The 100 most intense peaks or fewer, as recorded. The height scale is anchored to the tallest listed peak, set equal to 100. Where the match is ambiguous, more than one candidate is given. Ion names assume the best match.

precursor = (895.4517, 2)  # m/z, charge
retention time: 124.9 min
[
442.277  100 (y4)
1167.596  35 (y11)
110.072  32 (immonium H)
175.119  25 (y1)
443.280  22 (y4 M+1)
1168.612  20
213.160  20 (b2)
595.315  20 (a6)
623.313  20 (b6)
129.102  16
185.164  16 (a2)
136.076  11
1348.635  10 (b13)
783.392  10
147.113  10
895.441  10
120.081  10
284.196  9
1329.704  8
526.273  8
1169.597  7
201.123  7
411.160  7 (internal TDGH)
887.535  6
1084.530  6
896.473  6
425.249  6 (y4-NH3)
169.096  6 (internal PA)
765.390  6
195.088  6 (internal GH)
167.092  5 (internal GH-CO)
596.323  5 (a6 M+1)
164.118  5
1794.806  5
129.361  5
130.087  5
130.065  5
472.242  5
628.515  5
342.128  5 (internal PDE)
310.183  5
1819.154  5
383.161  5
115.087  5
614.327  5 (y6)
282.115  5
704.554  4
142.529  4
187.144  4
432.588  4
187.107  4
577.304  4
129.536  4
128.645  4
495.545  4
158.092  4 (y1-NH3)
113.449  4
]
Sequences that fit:
* VLTDGHPDEIVGDPAVR | probable
Mass error: -6.6 ppm | Explained intensity: 58% | Protein's organism: Bordetella bronchiseptica

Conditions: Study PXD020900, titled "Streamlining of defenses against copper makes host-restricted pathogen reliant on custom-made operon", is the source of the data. The sample is from Bordetella bronchiseptica. Sample details: material: cells; medium: Stainer-Scholte medium. Cleaved with trypsin. The spectra were recorded on Q Exactive.